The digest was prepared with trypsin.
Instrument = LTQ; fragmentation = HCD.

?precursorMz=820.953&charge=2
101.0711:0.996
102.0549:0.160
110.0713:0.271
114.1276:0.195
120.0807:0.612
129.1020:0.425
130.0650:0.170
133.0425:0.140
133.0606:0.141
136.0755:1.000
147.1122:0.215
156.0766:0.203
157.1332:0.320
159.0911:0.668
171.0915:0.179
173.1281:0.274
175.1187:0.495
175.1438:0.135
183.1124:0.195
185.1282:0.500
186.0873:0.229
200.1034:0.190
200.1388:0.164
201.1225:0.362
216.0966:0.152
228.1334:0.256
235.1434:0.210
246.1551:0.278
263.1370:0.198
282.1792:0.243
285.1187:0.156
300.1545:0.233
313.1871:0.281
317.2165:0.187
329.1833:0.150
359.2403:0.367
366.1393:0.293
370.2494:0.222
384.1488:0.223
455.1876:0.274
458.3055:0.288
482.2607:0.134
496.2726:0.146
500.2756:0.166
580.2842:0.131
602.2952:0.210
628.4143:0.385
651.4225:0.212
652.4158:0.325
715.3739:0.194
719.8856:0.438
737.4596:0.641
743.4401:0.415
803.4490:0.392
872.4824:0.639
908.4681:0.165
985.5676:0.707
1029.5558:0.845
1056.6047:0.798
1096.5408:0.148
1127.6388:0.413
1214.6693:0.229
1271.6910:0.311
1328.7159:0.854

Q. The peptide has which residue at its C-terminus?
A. R (arginine).

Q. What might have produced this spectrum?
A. {"LAQGGSAALEDAVVLAR": 0.99}

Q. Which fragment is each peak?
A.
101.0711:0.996 Q immonium
102.0549:0.160 E immonium
110.0713:0.271 unassigned
114.1276:0.195 unassigned
120.0807:0.612 unassigned
129.1020:0.425 unassigned
130.0650:0.170 unassigned
133.0425:0.140 unassigned
133.0606:0.141 unassigned
136.0755:1.000 unassigned
147.1122:0.215 unassigned
156.0766:0.203 unassigned
157.1332:0.320 a2
159.0911:0.668 unassigned
171.0915:0.179 unassigned
173.1281:0.274 unassigned
175.1187:0.495 y1
175.1438:0.135 unassigned
183.1124:0.195 unassigned
185.1282:0.500 b2
186.0873:0.229 unassigned
200.1034:0.190 unassigned
200.1388:0.164 unassigned
201.1225:0.362 unassigned
216.0966:0.152 int. GSA
228.1334:0.256 unassigned
235.1434:0.210 unassigned
246.1551:0.278 y2
263.1370:0.198 unassigned
282.1792:0.243 unassigned
285.1187:0.156 unassigned
300.1545:0.233 unassigned
313.1871:0.281 b3
317.2165:0.187 unassigned
329.1833:0.150 unassigned
359.2403:0.367 y3
366.1393:0.293 unassigned
370.2494:0.222 unassigned
384.1488:0.223 unassigned
455.1876:0.274 unassigned
458.3055:0.288 y4
482.2607:0.134 unassigned
496.2726:0.146 unassigned
500.2756:0.166 unassigned
580.2842:0.131 unassigned
602.2952:0.210 unassigned
628.4143:0.385 y6
651.4225:0.212 unassigned
652.4158:0.325 unassigned
715.3739:0.194 unassigned
719.8856:0.438 y15-H2O^2
737.4596:0.641 unassigned
743.4401:0.415 y7
803.4490:0.392 unassigned
872.4824:0.639 y8
908.4681:0.165 unassigned
985.5676:0.707 y9
1029.5558:0.845 unassigned
1056.6047:0.798 y10
1096.5408:0.148 unassigned
1127.6388:0.413 y11
1214.6693:0.229 y12
1271.6910:0.311 y13
1328.7159:0.854 y14

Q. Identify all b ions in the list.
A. b2 and b3.

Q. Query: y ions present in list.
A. y1, y2, y3, y4, y6, y7, y8, y9, y10, y11, y12, y13 and y14.

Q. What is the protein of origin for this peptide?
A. Monooxygenase 1 (MO1, O81815), residues 296 to 312 (not unique: other genes encoding it, 10).